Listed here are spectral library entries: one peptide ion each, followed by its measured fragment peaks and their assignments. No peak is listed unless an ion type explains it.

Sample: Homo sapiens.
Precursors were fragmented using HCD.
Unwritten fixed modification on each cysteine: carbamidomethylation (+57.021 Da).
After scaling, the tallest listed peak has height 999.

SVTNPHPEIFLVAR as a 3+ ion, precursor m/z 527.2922
110.072 → 139 "imm. H"
120.081 → 148 "imm. F"
143.118 → 93 "int. VA-CO"
158.093 → 37 "y1-NH3+"
159.113 → 959 "a2+"
171.113 → 66 "int. VA"
175.119 → 182 "y1+"
187.108 → 162 "b2+"
207.124 → 150 "int. PH-CO"
216.098 → 96 "int. TN"
227.103 → 70 "int. PE"
235.119 → 454 "int. PH"
345.225 → 62 "y3+"
450.211 → 64 "int. TNPH"
458.308 → 73 "y4+"
532.306 → 43 "y9-H2O++"
541.311 → 115 "y9++"
589.836 → 175 "y10++"
605.383 → 74 "y5+"
697.384 → 212 "y12++"
718.464 → 73 "y6+"
847.502 → 62 "y7+"
944.556 → 999 "y8+"
1081.615 → 60 "y9+"
1178.671 → 70 "y10+"
Match probability: 0.98